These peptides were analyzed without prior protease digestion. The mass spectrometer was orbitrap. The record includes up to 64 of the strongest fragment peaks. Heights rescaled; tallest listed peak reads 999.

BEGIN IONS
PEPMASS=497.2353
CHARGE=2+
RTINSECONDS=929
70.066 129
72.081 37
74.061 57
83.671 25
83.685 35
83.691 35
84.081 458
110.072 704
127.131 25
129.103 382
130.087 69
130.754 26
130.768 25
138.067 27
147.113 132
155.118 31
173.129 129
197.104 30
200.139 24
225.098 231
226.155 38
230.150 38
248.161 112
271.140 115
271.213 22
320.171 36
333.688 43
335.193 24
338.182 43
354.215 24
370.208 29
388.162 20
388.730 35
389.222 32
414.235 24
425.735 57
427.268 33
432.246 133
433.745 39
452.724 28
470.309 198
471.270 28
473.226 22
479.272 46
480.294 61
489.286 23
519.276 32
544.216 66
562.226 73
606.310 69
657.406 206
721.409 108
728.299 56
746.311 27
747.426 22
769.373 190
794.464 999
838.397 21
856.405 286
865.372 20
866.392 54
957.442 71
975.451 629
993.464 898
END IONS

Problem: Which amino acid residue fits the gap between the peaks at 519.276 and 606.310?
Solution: Between the peaks lies a gap of 87.034, matching serine (S), for which the residue mass is 87.032.

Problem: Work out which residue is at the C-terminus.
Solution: It is lysine (K).

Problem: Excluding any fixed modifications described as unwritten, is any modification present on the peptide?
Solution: Modifications to report: none.

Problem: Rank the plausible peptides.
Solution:
  HSYSSPSTK (99%)

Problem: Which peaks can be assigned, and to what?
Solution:
m/z 147.113: y1+
m/z 248.161: y2+
m/z 335.193: y3+
m/z 432.246: y4+
m/z 519.276: y5+
m/z 606.310: y6+
m/z 769.373: y7+
m/z 856.405: y8+
m/z 225.098: b2+
m/z 388.162: b3+
m/z 562.226: b5+
m/z 746.311: b7+
m/z 129.103: y1-H2O+
m/z 130.087: y1-NH3+
m/z 230.150: y2-H2O+
m/z 414.235: y4-H2O+
m/z 838.397: y8-H2O+
m/z 544.216: b5-H2O+
m/z 728.299: b7-H2O+
m/z 197.104: a2+
m/z 993.464: precursor+
m/z 70.066: imm(P)
m/z 74.061: imm(T)
m/z 84.081: imm(K-NH3)
m/z 110.072: imm(H)
Likely also present: SIHGRPVTK [z=2] - b3+ 338.182, y6+ 657.406, b7+ 747.426, y7+ 794.464